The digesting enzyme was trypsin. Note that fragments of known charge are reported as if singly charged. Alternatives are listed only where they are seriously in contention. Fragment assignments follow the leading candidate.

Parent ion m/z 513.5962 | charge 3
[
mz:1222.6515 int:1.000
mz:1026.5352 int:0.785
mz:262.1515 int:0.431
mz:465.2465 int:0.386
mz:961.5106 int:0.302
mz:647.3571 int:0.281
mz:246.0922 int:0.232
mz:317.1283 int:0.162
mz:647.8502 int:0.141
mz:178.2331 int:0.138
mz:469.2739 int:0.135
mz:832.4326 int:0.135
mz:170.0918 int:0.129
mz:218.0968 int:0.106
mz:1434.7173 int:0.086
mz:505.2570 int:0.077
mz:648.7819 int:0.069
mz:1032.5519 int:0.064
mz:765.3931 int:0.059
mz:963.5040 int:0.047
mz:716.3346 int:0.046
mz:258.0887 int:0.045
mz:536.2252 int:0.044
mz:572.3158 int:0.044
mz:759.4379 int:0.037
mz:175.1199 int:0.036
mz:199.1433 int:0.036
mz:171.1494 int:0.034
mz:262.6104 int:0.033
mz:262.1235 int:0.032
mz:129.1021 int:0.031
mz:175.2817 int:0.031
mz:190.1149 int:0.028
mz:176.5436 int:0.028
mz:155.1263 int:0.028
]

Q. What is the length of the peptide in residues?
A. Number of residues: 14.

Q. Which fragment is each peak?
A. 175.1199 y1 | 218.0968 a2 | 246.0922 b2 | 262.1515 y2 | 317.1283 b3 | 465.2465 y8^2 | 505.2570 y9-17^2 | 647.3571 y12^2 | 832.4326 y7 | 1026.5352 y9 | 1222.6515 y11

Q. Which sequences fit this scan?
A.
1. NMAPVPPTRPTDSR	very strong

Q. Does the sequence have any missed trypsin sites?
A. No, none.

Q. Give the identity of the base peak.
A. Identity of m/z 1222.6515: y11 - the last 11 residues (PVPPTRPTDSR), charge 1+.